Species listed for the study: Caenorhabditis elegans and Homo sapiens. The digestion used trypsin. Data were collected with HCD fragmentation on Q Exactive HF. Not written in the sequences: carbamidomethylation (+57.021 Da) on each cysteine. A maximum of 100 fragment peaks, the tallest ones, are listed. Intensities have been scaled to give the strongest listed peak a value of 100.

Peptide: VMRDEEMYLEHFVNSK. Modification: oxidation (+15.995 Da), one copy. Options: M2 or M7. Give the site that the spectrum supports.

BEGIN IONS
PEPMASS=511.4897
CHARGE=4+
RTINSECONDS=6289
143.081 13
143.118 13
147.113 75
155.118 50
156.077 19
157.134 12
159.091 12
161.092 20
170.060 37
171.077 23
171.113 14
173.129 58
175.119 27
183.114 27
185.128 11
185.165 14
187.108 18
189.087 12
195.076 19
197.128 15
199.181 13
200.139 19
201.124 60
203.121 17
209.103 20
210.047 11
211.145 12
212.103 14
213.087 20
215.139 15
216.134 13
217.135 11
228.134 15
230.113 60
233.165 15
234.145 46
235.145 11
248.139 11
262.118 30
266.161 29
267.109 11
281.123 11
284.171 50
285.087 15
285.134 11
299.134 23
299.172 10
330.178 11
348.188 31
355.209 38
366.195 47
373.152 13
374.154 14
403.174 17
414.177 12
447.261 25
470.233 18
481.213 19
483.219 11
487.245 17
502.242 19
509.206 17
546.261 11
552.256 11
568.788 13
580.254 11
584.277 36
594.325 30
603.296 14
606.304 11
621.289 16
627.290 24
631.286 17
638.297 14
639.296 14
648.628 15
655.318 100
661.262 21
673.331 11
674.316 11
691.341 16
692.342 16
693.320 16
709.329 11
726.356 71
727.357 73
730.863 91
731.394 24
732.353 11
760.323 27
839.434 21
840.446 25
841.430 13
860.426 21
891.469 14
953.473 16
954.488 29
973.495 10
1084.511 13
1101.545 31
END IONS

b4 at 502.242, b5 at 631.286 and b6 at 760.323 will fit M7 but will not fit M2. M7 bears the modification, and the peptide is VMRDEEM(ox)YLEHFVNSK.

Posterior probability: 99%
Ions assigned: 147.113 (y1) | 366.195 (y6++) | 234.145 (y2) | 348.188 (y3) | 594.325 (y5) | 760.323 (b6) | 447.261 (y4) | 731.394 (y6) | 860.426 (y7) | 502.242 (b4) | 631.286 (b5) | 203.121 (a2) | 648.628 (y15+++) | 603.296 (a5) | 216.134 (y2-H2O) | 568.788 (y9++) | 330.178 (y3-H2O)